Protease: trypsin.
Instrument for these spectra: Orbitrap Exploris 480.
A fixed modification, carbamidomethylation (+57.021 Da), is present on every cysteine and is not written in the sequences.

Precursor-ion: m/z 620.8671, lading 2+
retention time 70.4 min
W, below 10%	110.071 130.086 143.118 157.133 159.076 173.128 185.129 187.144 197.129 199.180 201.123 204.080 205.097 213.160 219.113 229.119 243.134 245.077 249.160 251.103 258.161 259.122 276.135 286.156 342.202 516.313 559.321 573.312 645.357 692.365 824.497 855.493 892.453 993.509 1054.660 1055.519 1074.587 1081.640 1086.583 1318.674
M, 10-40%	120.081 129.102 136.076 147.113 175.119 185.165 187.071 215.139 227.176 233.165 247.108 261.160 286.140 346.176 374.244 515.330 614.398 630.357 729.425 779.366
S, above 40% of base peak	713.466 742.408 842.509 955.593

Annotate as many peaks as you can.
175.119,y1+ +R
515.330,y4+ +NLL
614.398,y5+ +V
713.466,y6+ +V
842.509,y7+ +E
955.593,y8+ +I
1054.660,y9+ +V
187.071,b2+ +GE
286.140,b3+ +V
824.497,y7-H2O+
159.076,a2+
342.202,internal EVI

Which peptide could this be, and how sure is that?
GEVIEVVNLLR
Match probability: 99%
Also possible: none in contention
Probable co-eluting peptide: GVDELVAALEAR (2+, m/z 621.84): y5+ 559.321, y6+ 630.357, y7+ 729.425, y10+ 1086.583